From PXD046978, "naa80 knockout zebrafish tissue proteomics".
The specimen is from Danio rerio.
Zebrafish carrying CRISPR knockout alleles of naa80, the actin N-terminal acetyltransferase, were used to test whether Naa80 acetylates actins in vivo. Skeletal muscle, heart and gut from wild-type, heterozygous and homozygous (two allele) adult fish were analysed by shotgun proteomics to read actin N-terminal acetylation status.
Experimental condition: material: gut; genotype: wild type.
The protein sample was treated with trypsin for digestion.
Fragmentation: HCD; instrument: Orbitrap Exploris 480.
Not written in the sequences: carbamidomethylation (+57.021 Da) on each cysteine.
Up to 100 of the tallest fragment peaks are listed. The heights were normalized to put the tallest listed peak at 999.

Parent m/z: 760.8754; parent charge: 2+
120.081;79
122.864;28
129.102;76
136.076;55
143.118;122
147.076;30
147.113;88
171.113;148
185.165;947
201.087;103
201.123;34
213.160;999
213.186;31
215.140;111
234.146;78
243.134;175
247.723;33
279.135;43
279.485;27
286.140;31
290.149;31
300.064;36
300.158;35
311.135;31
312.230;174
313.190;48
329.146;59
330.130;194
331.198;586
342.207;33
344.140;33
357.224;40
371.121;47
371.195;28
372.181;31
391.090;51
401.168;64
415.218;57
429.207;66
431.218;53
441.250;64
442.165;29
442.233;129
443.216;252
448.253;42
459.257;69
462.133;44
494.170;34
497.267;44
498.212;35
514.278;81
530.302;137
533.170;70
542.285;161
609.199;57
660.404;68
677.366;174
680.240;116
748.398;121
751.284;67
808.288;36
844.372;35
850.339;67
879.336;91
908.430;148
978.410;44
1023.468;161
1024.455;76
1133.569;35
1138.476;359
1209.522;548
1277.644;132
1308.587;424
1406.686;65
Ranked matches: {"VIVADDCAFAQPSK": "high, 99%"}
Modifications: only the fixed ones
Elemental formula: C66H105N17O22S
Calculated mass: 1519.7341 Da
Precursor error: +1.4 ppm
Cleavages seen: 12 of 13
Residues whose order the peaks leave open: V1-I2
Peak identities: immonium F 120.08, y1-18 129.10, int(VA-28) 143.12, y1 147.11, int(VA) 171.11, a2 185.17, b2 213.16, y2 234.15, int(VAD) 286.14, int(AFA) 290.15, b3 312.23, y3-18 313.19, y3 331.20, int(DDC) 391.09, int(VADD) 401.17, y4-18 441.25, y4-17 442.23, y4 459.26, int(ADDC) 462.13, int(DCAF) 494.17, y5 530.30, y6 677.37, y7 748.40, b8 844.37, y8 908.43, y9 1023.47, y10 1138.48, y11 1209.52, y12 1308.59